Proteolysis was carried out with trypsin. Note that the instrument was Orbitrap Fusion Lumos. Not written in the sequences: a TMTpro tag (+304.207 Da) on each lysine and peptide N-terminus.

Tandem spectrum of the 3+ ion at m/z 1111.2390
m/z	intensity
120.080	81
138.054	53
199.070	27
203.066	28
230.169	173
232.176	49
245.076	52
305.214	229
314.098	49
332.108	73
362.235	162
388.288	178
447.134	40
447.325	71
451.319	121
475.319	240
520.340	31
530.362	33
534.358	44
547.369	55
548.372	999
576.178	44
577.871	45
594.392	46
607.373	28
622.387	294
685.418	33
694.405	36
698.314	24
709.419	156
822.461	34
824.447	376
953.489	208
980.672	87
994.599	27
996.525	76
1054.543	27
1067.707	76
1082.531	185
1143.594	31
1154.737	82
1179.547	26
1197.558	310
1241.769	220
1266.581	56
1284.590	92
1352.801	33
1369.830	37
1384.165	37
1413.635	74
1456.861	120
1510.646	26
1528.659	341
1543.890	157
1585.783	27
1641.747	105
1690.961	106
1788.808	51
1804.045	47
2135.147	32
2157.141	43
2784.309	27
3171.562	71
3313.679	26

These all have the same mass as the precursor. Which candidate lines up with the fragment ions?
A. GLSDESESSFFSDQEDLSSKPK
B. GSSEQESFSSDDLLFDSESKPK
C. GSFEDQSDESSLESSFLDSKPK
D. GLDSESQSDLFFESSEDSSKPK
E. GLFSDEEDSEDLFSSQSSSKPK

It's E: GLFSDEEDSEDLFSSQSSSKPK. Matched b and y fragment ions: 10 for A, 7 for B, 7 for C, 10 for D and 29 for E.

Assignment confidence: firm
Interpreted peaks:
imm. F: 120.080
int. SD: 203.066
int. DE: 245.076
tag ion: 305.214
int. SDE-H2O: 314.098
int. SDE: 332.108
b1+: 362.235
int. DSED: 447.134
a2+: 447.325
y1+: 451.319
b2+: 475.319
int. SK: 520.340
y2-H2O+: 530.362
y4++: 534.358
y2+: 548.372
y5++: 577.871
a3+: 594.392
int. SSK: 607.373
b3+: 622.387
y7++: 685.418
int. SSSK: 694.405
b4+: 709.419
b5+: 824.447
b6+: 953.489
y3+: 980.672
a7+: 1054.543
y4+: 1067.707
b7+: 1082.531
y5+: 1154.737
b8-H2O+: 1179.547
b8+: 1197.558
y6+: 1241.769
b9-H2O+: 1266.581
b9+: 1284.590
y7-NH3+: 1352.801
y7+: 1369.830
b20-NH3++: 1384.165
b10+: 1413.635
y8+: 1456.861
b11-H2O+: 1510.646
b11+: 1528.659
y9+: 1543.890
b12+: 1641.747
y10+: 1690.961
b13+: 1788.808
y11+: 1804.045
y14+: 2135.147
b20+: 2784.309